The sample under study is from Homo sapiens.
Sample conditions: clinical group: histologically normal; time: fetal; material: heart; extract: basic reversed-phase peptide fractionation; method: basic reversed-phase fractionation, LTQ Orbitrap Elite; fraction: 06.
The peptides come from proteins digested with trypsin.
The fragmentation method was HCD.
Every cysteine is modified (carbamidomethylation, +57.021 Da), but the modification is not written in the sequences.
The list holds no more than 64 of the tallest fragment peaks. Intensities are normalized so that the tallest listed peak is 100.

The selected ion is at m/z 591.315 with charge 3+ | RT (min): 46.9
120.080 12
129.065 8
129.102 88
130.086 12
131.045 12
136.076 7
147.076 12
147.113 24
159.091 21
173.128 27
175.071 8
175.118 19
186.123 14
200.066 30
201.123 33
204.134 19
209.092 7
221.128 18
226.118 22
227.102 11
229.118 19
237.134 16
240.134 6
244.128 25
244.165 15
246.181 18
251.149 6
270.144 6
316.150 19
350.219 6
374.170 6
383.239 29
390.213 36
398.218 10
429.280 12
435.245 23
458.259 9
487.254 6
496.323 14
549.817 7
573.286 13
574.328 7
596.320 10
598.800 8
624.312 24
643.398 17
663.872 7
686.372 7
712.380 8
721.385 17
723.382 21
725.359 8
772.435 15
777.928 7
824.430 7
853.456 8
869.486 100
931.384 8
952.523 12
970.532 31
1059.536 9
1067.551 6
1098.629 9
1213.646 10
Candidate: [Carbamyl]-SSLDLDKTPEFLHVK
Match confidence: 0.99
Competing matches: none in contention
Molecular formula: C79H126N20O26
Monoisotopic mass: 1770.9152 Da
Backbone bonds with an ion: 13 of 14
Source protein: Nebulette (NEBL, O76041)
Protein's organism: Homo sapiens
Order not fixed by the main ion series: E10-F11
Fragment ions:
mz,ion
120.080,imm F
129.102,y1-18
130.086,y1-17
131.045,b1
147.113,y1
200.066,b2-18
246.181,y2
316.150,internal SLD
350.219,internal LHV
374.170,internal PEF
383.239,y3
398.218,internal FLH
435.245,y7(2+)
458.259,internal LDKT
487.254,internal PEFL
496.323,y4
549.817,y9(2+)
624.312,internal PEFLH
663.872,y11(2+)
712.380,y12-18(2+)
721.385,y12(2+)
723.382,internal PEFLHV
772.435,y6
777.928,y13(2+)
869.486,y7
952.523,y8-18
970.532,y8
1098.629,y9
1213.646,y10